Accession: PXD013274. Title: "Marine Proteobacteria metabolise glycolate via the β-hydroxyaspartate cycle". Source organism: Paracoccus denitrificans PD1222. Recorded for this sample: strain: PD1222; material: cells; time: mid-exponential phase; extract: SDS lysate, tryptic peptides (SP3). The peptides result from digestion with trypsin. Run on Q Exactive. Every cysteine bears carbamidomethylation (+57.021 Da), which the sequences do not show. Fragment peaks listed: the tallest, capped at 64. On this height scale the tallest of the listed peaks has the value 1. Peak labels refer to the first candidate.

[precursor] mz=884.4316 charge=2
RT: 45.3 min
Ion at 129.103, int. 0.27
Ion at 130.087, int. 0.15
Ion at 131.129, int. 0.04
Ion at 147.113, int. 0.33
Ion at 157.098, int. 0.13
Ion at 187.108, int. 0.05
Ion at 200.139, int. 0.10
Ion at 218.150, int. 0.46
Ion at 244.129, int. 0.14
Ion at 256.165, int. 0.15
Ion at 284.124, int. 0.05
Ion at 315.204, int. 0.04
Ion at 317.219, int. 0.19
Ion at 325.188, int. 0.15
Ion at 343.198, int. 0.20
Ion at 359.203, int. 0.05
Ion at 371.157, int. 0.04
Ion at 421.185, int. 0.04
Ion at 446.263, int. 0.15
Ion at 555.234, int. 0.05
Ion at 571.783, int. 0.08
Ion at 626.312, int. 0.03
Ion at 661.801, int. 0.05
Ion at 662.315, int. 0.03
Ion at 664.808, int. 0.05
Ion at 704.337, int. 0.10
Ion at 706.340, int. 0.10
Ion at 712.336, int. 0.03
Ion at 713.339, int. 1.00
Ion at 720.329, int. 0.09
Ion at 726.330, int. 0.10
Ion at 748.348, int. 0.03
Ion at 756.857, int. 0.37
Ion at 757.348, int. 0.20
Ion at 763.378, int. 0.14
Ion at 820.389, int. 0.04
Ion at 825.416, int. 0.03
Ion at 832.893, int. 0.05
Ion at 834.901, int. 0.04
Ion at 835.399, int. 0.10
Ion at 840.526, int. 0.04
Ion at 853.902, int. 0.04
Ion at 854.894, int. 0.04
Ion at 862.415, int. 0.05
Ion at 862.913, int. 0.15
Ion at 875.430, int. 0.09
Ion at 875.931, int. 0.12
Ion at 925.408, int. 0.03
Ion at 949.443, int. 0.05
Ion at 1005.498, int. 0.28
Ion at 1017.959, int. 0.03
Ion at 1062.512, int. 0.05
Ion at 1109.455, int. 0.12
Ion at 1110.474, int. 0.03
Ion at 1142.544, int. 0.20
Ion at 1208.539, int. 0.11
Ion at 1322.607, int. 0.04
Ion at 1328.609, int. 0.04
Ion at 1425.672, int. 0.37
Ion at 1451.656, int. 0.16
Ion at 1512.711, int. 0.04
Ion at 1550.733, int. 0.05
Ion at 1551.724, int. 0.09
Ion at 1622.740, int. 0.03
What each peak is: 713.34 is y13++; 218.15 is y2; 756.86 is y14++; 1425.67 is y13; 147.11 is y1; 1005.50 is y9; 129.10 is a2; 1142.54 is y10; 343.20 is b4; 317.22 is y3; 1451.66 is b14; 446.26 is y4; 130.09 is y1-NH3; 256.17 is b3; 325.19 is b4-H2O; 763.38 is b8; 244.13 is int(GVS); 157.10 is b2; 875.93 is parent-NH3++; 704.34 is y13-H2O++; 726.33 is b14++; 706.34 is y6; 200.14 is y2-H2O; 875.43 is parent-H2O++; 1551.72 is b15 isotope; 571.78 is y10++; 949.44 is b10; 284.12 is int(PGE); 1550.73 is b15; 1062.51 is b11; 664.81 is y12++; 661.80 is b13++; 187.11 is int(VS); 421.19 is int(PGEH); 371.16 is int(SPGE); 1322.61 is b13; 1512.71 is y14; 1328.61 is y12; 834.90 is y16++; 315.20 is a4; 820.39 is b9; 748.35 is y14-NH3++; 626.31 is b7
Proposed peptides: {"VGVSPGEHGEIMEEVAK": "99%"}
Molecular formula: C75H122N20O27S; Mass error: -1.3 ppm; Explained intensity: 82%; Bond coverage: 14 of 16; Protein: Lipoprotein, YaeC family (Pden_4308, A1BA28); Protein positions: 31-47; Species: Paracoccus denitrificans; Measured neutral mass: 1766.849 Da; Residues whose order the peaks leave open: G6-E7, M12-E13